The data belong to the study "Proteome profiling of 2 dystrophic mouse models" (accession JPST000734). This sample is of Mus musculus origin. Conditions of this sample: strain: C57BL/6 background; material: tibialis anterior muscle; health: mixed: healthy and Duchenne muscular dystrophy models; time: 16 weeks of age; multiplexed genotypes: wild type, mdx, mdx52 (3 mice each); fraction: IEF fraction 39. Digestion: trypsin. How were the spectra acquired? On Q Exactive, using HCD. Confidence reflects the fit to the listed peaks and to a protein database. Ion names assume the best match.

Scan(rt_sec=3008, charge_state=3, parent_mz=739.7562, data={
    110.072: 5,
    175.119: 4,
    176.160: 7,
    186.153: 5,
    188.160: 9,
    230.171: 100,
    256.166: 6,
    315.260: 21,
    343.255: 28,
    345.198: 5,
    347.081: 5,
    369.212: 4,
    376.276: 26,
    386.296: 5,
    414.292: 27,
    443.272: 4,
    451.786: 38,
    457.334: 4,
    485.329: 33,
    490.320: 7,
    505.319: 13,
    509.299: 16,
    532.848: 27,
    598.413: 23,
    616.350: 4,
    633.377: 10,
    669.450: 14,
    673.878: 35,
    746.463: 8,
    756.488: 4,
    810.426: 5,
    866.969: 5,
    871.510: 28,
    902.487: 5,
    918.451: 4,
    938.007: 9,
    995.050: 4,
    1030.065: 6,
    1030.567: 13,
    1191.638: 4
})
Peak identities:
ion	m/z
y1 +K(tmt)	376.276
y2 +E	505.319
y3 +Q	633.377
y4 +L	746.463
y5^2 +R	451.786
y6^2 +D	509.299
y9^2 +ISE	673.878
y12^2 +ASD	810.426
y13^2 +L	866.969
y14^2 +A	902.487
y15^2 +A	938.007
b1 +(tmt)-L	343.255
b2 +A	414.292
b3 +A	485.329
b4 +L	598.413
b5 +A	669.450
b6 +S	756.488
b7 +D	871.510
y3-NH3	616.350
y5-NH3^2	443.272
a1	315.260
a2	386.296
a3	457.334
AAL internal	256.166
tag ion	230.171
Candidates:
- (tmt)-LAALASDISEDRLQEK(tmt) 99%
Elemental formula: C90[13C]8H167N23[15N]2O32 | Calculated mass: 2216.2418 Da | Error: +2.2 ppm | Explained intensity: 81% | From protein: Nuclear pore complex protein Nup133 (Nup133, Q8R0G9) | Protein positions: 975-990